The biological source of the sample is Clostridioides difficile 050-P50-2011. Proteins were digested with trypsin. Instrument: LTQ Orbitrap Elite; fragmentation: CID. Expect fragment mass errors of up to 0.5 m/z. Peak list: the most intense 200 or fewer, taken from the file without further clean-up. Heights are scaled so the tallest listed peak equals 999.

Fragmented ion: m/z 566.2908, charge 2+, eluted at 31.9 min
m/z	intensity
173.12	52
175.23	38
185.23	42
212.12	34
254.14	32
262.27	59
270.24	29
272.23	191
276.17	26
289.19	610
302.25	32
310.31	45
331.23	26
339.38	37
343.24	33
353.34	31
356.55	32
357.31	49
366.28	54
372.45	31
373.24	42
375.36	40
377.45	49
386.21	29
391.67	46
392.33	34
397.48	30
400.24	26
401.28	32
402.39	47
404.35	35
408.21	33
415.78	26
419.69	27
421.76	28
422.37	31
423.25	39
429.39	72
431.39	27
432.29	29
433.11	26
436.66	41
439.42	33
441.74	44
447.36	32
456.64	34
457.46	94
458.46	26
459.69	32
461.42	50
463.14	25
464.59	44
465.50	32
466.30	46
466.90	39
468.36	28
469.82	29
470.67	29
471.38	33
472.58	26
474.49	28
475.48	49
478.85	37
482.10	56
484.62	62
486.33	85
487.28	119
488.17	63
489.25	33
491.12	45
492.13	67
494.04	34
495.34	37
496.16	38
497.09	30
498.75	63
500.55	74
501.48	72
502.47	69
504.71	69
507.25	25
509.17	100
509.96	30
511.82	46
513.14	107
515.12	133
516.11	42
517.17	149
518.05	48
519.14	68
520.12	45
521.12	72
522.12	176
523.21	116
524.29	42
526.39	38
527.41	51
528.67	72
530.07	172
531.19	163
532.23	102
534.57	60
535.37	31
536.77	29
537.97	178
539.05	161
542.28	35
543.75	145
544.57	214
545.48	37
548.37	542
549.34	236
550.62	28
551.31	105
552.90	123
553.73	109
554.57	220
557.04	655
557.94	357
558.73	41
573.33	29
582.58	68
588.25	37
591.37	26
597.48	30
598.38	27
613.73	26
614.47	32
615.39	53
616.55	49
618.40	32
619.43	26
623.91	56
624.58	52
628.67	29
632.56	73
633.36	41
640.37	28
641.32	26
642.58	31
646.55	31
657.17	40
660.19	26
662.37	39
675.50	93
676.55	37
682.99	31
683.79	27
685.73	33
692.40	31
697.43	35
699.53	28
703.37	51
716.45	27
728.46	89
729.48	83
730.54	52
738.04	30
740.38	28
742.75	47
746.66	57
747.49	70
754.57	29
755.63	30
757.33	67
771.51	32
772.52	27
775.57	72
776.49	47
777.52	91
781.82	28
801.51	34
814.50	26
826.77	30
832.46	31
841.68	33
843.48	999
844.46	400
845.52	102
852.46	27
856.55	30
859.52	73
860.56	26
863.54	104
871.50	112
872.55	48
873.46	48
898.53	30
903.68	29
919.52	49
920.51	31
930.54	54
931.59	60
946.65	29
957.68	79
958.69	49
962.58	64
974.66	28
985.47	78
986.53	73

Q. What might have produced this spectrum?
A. SLREELDNR
Conf.: 99%
Also possible: nothing close

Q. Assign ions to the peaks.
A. 175.23 [y1] | 272.23 [y2-NH3] | 289.19 [y2] | 357.31 [b3] | 486.33 [b4] | 517.17 [y4] | 518.05 [y4 iso1] | 557.04 [precursor-H2O²⁺] | 615.39 [b5] | 728.46 [b6] | 843.48 [b7] | 844.46 [b7 iso1]

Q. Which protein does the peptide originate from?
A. Membrane protein (SAMEA1402366_03447, A0AB74R7V6), residues 52 to 60; the same sequence is also encoded elsewhere (other genes: 7).

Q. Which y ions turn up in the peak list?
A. y1, y2 and y4.

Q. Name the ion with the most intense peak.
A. The peak at m/z 843.48 is assigned to b7, which represents the first 7 residues (SLREELD), charge 1+.